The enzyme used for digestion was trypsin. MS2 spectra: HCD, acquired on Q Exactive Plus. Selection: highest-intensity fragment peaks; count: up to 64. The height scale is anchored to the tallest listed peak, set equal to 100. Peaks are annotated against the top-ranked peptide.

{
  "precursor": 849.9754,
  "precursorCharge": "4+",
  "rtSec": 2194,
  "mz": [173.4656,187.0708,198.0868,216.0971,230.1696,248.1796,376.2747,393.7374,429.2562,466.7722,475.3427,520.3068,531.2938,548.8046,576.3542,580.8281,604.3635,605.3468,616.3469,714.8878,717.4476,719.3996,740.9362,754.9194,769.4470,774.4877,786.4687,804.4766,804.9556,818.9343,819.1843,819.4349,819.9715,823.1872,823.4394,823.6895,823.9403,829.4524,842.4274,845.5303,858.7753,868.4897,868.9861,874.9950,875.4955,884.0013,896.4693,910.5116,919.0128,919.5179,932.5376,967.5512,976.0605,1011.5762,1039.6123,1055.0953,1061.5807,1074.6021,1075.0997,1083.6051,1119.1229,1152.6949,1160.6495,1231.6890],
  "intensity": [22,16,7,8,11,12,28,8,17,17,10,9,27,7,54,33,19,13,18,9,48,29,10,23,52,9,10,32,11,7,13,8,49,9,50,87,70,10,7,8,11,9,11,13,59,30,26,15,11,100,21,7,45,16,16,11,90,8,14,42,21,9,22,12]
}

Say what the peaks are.
376.27 → y(1)
475.34 → y(2)
774.49 → y(5)
845.53 → y(6)
1039.61 → y(7)
520.31 → y(7)++
1152.69 → y(8)
740.94 → y(11)++
769.45 → y(12)++
819.97 → y(13)++
884.00 → y(14)++
919.52 → y(15)++
976.06 → y(16)++
1011.58 → y(17)++
1055.10 → y(18)++
1083.61 → y(19)++
1119.12 → y(20)++
604.36 → b(3)
717.45 → b(4)
804.48 → b(5)
932.54 → b(7)
1061.58 → b(8)
1160.65 → b(9)
1231.69 → b(10)
875.00 → y(14)-H2O++
910.51 → y(15)-H2O++
967.55 → y(16)-NH3++
1074.60 → y(19)-H2O++
1075.10 → y(19)-NH3++
786.47 → b(5)-H2O
187.07 → internal GE
198.09 → internal SQ-H2O
216.10 → internal SQ
230.17 → whole tag

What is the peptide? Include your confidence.
1. (tmt)-FNLLSAGEVAGSALAQTGSQLIH(cam)AGELVK(tmt): good